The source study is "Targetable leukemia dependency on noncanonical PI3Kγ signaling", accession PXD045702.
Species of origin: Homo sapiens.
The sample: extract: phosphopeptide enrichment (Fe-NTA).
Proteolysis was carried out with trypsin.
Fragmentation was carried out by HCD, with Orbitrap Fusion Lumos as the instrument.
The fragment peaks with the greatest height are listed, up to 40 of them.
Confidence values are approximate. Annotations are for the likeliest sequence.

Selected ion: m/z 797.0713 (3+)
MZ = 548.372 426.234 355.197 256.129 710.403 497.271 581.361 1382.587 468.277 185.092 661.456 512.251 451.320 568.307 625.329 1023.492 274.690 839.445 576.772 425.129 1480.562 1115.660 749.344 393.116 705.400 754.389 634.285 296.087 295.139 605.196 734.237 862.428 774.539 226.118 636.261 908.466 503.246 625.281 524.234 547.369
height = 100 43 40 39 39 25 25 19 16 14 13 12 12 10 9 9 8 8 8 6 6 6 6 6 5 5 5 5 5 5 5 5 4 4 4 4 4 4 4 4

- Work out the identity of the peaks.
  * 185.092 = b2
* 226.118 = int. PQ
* 256.129 = b3
* 274.690 = y2++
* 355.197 = b4
* 393.116 = int. PQS(+79.97)
* 426.234 = b5
* 451.320 = y1
* 497.271 = b6
* 548.372 = y2
* 568.307 = b7
* 605.196 = int. PQS(+79.97)PD
* 625.329 = b8
* 661.456 = y3
* 705.400 = y10-H3PO4++
* 734.237 = int. PQS(+79.97)PDE
* 754.389 = y10++
* 774.539 = y4
* 1115.660 = y7

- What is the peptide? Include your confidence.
  (+42.01)-AAAVAAAGAGEPQS(+79.97)PDELLPK(+304.21), probability 99%

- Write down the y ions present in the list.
  y1, y2, y3, y4, y7 and y10.

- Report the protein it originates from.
  Mitochondrial import receptor subunit TOM22 homolog (TOMM22, Q9NS69), residues 2 to 22.